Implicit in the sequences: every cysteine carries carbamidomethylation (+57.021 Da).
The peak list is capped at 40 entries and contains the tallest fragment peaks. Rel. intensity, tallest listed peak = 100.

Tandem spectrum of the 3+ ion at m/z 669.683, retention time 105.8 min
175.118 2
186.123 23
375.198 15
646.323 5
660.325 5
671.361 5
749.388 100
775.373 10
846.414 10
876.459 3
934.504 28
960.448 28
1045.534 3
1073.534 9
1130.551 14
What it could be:
1. REFNVEANIGKPQVSYR | very high
Modifications: none
Formula: C88H139N27O27
Explained intensity: 95%
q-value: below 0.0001
Protein: Elongation factor G 1 (fusA, Q88QN8)
Location: 484-500
Neutral mass: 2006.027 Da
Ion assignments:
175.118 y1+
749.388 y6+
375.198 y6++
934.504 y8+
646.323 b5+
775.373 b6+
846.414 b7+
960.448 b8+
1073.534 b9+
1130.551 b10+
1045.534 a9+
186.123 int(GK)

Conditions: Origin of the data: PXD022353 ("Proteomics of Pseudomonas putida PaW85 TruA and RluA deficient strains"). The sample was obtained from Pseudomonas putida KT2440. Sample details: strain: PaW85 (KT2440 isogenic); material: whole cells; genotype: rluA deletion; medium: M9 glucose + casamino acids; time: mid-log phase. Proteolytic enzyme: trypsin. Run on LTQ Orbitrap XL.